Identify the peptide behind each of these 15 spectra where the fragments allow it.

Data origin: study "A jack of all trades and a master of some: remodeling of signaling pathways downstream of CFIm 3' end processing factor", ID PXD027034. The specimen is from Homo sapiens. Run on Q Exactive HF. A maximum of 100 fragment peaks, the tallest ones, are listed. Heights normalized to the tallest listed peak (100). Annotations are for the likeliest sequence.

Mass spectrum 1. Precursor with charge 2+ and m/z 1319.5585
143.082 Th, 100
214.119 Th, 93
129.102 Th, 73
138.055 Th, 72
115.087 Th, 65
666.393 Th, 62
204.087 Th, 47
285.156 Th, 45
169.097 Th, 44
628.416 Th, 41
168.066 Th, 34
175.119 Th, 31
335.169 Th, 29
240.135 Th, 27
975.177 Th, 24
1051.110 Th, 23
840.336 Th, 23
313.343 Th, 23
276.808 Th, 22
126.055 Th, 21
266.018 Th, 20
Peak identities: none made
Interpretation: no reliable match

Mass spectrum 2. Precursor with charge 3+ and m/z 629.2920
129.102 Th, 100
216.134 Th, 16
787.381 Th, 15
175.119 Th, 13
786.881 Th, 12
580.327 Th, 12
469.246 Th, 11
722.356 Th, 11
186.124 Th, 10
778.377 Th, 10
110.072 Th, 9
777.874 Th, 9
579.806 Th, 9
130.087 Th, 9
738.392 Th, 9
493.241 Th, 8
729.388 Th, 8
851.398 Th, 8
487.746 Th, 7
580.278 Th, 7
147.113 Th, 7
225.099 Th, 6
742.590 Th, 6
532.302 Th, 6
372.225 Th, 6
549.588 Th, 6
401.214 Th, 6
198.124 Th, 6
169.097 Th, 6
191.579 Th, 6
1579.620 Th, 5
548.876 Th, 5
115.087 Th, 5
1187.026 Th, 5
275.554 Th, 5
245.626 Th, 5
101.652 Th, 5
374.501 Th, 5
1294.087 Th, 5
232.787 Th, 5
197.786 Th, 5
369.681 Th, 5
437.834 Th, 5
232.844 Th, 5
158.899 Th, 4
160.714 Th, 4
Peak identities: none made
Interpretation: no reliable match

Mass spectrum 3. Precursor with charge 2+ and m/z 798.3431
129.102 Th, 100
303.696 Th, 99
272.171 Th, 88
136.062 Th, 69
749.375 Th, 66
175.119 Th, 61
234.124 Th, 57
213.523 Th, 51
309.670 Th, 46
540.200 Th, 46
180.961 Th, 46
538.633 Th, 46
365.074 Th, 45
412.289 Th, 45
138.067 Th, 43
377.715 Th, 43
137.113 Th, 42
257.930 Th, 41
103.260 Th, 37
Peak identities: none made
Interpretation: unidentified

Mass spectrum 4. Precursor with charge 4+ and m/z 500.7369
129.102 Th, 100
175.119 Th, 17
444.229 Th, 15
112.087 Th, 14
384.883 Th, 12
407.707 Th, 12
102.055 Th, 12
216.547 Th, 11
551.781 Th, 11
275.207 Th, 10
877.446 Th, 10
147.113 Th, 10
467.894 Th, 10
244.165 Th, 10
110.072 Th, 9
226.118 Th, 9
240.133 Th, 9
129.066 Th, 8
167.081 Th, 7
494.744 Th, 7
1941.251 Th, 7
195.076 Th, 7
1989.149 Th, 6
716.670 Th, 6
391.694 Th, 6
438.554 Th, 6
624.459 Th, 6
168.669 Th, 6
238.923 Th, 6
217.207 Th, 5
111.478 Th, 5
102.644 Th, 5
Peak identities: none made
Interpretation: no peptide assigned

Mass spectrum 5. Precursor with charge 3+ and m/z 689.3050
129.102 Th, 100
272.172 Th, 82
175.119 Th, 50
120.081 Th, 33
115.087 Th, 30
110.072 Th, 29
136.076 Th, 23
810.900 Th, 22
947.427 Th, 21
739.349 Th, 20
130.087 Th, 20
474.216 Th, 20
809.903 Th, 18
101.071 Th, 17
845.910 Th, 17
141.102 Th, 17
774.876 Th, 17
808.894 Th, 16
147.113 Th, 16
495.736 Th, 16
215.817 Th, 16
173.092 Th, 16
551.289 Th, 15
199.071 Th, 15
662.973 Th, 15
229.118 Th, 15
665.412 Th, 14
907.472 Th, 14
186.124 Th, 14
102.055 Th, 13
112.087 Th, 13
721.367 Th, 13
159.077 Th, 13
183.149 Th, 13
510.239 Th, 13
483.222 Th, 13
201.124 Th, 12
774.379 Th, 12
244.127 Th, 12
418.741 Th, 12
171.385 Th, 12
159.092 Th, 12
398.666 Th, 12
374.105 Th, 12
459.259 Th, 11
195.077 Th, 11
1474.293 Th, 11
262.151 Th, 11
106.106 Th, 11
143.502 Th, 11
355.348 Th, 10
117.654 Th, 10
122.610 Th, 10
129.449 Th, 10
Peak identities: none made
Interpretation: none found

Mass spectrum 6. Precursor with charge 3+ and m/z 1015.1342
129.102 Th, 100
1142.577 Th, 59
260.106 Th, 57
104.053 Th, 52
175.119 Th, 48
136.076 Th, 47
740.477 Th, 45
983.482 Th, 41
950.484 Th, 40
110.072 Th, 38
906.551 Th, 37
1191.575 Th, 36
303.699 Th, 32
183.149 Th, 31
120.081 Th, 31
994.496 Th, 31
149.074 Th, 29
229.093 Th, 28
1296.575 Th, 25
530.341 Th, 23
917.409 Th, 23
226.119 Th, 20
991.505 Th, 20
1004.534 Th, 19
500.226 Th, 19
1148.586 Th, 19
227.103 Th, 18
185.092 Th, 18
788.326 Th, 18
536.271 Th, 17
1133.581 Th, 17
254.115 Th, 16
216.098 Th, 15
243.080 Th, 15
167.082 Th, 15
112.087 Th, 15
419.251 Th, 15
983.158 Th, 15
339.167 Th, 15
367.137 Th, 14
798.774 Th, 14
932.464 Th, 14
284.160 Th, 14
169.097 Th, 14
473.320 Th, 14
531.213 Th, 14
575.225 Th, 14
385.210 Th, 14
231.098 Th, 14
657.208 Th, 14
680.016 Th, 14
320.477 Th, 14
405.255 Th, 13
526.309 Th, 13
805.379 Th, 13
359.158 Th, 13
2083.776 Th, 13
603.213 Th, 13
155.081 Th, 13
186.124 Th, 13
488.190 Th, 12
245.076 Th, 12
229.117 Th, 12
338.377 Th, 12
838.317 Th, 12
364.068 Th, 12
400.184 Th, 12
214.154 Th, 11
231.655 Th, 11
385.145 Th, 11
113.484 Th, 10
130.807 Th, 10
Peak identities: none made
Interpretation: no confident match

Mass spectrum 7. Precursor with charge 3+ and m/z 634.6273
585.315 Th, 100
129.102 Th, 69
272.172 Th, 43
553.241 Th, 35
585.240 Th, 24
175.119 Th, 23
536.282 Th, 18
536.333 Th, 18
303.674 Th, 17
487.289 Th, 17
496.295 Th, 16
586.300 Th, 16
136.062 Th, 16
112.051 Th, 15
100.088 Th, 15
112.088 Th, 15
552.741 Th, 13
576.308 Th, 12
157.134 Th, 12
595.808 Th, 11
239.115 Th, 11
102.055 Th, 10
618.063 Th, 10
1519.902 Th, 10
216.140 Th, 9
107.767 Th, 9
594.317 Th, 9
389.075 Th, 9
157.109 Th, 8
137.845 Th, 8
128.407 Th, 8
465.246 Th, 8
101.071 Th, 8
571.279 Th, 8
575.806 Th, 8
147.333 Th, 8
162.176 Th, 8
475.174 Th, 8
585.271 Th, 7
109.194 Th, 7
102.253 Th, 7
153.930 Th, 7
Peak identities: none made
Interpretation: no reliable match

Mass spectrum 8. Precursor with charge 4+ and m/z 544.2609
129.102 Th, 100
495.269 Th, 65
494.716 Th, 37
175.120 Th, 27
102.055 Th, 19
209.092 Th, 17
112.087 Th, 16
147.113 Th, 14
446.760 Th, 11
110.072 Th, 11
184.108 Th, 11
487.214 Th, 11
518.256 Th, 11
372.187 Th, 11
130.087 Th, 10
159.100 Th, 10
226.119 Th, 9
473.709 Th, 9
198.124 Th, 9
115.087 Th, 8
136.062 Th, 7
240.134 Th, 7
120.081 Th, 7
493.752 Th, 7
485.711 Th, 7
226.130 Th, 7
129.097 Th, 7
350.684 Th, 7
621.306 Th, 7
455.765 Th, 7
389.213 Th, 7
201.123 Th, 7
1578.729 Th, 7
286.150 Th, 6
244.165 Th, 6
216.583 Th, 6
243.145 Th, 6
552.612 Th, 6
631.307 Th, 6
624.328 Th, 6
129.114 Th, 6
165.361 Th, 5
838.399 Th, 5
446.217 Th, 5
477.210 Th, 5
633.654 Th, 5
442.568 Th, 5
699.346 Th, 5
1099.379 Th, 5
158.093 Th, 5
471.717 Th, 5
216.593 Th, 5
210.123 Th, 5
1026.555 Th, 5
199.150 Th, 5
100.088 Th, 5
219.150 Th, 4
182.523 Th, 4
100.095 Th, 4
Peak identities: none made
Interpretation: unassigned

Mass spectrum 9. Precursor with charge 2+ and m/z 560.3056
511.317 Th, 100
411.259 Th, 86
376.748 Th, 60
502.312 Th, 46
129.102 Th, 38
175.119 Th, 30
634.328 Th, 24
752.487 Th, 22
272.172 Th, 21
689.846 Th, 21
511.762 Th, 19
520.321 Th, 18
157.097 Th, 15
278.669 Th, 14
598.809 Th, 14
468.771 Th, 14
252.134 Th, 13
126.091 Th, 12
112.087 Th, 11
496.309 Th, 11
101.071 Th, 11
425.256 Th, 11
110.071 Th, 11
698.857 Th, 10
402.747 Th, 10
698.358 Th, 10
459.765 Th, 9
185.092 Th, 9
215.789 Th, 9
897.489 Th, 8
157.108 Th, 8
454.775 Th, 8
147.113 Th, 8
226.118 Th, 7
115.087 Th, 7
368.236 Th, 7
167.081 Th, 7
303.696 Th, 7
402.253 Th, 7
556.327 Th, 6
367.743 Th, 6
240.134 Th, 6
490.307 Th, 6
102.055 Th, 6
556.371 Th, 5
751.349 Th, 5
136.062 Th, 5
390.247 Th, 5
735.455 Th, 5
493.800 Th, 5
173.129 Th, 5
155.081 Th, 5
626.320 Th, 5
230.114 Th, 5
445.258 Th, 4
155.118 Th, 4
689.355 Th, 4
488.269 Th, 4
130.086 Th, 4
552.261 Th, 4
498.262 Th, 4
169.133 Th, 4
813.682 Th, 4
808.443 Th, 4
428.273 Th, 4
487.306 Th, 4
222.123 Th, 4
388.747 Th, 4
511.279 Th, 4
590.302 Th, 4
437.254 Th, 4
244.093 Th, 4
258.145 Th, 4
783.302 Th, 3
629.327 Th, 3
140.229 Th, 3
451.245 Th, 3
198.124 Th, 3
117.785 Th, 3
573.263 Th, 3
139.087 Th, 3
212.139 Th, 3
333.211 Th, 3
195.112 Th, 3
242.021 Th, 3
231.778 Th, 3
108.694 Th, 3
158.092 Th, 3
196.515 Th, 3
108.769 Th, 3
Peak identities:
immonium R-NH3: 112.09
y1-H2O: 157.11
y1-NH3: 158.09
a2: 173.13
y1: 175.12
y2: 272.17
y6-NH3++: 368.24
y6++: 376.75
y3: 428.27
y7-H2O++: 451.25
y8-H3PO4++: 454.78
precursor-H3PO4++: 511.32
y4: 556.37
y6: 752.49
Interpretation: LSS(ph)PVKRPR
Assignment confidence: 98%

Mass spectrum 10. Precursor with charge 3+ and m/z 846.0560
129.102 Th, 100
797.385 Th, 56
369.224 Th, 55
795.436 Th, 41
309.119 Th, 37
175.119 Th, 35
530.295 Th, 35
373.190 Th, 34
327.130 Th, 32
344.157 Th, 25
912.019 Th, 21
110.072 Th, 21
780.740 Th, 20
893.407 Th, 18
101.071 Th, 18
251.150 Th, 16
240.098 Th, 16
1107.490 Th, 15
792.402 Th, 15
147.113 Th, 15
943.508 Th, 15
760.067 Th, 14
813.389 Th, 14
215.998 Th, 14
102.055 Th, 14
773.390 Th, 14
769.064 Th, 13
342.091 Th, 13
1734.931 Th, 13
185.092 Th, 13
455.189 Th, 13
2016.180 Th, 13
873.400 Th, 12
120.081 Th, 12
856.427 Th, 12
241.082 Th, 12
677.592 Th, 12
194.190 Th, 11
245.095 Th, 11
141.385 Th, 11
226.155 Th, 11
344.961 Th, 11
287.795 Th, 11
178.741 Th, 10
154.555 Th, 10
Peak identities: none made
Interpretation: unknown

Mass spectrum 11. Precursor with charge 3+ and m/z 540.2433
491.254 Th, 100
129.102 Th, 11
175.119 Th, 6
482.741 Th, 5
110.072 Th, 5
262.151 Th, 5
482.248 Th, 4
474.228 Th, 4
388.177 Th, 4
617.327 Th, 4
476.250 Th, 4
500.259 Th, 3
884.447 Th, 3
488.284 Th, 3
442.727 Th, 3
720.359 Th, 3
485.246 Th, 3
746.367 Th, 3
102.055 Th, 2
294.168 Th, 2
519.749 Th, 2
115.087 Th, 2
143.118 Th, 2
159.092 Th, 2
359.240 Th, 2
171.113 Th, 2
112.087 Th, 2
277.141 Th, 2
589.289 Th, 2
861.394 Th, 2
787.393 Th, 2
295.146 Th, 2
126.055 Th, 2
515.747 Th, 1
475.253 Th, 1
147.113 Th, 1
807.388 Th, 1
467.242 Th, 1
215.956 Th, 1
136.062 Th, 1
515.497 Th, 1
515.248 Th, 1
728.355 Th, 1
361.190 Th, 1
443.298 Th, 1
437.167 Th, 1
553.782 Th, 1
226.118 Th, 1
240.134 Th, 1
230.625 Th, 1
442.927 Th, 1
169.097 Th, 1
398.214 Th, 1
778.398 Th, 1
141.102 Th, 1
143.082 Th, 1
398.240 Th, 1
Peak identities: none made
Interpretation: none found

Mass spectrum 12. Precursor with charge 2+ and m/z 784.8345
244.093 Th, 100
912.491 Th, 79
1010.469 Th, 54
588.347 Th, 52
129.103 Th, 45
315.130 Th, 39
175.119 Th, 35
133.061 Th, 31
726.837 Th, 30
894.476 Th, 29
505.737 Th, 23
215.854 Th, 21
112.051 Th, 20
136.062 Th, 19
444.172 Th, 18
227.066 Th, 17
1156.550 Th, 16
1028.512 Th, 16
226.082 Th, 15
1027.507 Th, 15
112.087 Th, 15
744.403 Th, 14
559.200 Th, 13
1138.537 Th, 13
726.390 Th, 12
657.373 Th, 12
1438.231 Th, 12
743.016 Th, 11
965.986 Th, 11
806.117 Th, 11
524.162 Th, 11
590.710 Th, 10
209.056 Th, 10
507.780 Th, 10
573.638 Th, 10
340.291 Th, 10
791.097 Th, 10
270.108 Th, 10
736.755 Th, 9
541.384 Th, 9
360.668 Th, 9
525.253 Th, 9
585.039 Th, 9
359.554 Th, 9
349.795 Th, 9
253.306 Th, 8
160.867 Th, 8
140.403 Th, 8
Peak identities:
immonium R-NH3: 112.09
y1: 175.12
b2-H2O: 226.08
b2-NH3: 227.07
b2: 244.09
b3: 315.13
b4: 444.17
y9++: 505.74
b5: 559.20
y5: 588.35
y6-H3PO4: 657.37
y7-H3PO4: 744.40
y9-H3PO4: 912.49
y9: 1010.47
y11-H3PO4: 1156.55
Interpretation: DQAEDPASS(ph)PTSKR
Assignment confidence: 95%

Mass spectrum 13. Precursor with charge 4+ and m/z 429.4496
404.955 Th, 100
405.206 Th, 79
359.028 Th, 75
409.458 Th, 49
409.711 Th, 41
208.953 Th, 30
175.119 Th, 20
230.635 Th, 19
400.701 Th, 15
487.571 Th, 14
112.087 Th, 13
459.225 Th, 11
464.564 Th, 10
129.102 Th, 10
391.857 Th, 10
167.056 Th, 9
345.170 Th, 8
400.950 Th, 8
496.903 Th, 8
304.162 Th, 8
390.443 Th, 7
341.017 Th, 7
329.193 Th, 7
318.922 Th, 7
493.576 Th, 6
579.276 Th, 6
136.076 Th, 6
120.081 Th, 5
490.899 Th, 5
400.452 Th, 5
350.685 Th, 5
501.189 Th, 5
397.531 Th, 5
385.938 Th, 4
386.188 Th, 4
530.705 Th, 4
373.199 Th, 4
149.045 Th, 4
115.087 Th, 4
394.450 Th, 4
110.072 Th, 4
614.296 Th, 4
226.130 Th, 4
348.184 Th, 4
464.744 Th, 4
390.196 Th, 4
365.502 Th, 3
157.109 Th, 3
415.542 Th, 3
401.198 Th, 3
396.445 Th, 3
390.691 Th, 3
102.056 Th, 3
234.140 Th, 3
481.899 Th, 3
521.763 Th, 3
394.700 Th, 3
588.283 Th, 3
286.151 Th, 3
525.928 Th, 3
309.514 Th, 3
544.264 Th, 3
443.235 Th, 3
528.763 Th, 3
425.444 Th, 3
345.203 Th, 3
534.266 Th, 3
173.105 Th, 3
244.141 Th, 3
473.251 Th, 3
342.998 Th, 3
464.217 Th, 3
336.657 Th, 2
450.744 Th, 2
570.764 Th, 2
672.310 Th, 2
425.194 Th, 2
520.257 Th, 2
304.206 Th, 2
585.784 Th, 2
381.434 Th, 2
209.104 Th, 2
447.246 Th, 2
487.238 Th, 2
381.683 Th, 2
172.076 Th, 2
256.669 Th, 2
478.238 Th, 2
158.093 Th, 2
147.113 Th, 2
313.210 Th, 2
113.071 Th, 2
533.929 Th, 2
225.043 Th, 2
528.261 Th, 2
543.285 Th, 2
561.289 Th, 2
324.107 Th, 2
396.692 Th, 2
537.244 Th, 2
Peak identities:
immonium E: 102.06
immonium R-NH3: 112.09
immonium F: 120.08
y1-H2O: 157.11
y1-NH3: 158.09
y1: 175.12
b2-H3PO4: 226.13
y3++: 230.64
y2-H2O: 286.15
y2: 304.16
b2: 324.11
y5-NH3++: 336.66
y5++: 345.17
b6-H3PO4++: 350.69
b3-H3PO4: 373.20
precursor-H3PO4++++: 404.96
precursor-H3PO4++++ 13C: 405.21
y10+++: 415.54
precursor-NH3++++: 425.19
precursor-NH3++++ 13C: 425.44
y3-NH3: 443.24
y7++: 459.23
y11+++: 464.56
b8-H3PO4++: 464.74
b9-H3PO4++: 521.76
y8-NH3++: 528.76
b5-H3PO4: 544.26
b10-H3PO4++: 579.28
y9-NH3++: 585.78
y10-NH3++: 614.30
y5-NH3: 672.31
Interpretation: RS(ph)FGNRVENDRER
Assignment confidence: 99%

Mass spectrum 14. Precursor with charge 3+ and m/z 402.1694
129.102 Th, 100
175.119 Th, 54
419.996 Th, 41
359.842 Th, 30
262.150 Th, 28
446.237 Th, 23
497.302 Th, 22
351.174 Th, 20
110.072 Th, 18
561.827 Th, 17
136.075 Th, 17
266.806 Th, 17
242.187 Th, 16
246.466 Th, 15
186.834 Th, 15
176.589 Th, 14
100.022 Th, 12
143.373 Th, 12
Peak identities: none made
Interpretation: none found

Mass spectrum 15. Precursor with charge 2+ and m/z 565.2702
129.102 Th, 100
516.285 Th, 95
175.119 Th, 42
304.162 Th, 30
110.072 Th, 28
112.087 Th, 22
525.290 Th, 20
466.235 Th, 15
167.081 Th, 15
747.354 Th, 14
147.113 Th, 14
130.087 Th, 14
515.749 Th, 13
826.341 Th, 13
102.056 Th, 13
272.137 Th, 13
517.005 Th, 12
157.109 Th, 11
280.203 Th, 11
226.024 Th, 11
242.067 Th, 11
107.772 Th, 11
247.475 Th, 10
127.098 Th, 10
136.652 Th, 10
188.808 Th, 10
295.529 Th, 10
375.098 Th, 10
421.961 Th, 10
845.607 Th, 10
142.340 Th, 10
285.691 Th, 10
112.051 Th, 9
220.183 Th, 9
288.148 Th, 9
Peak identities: none made
Interpretation: no reliable match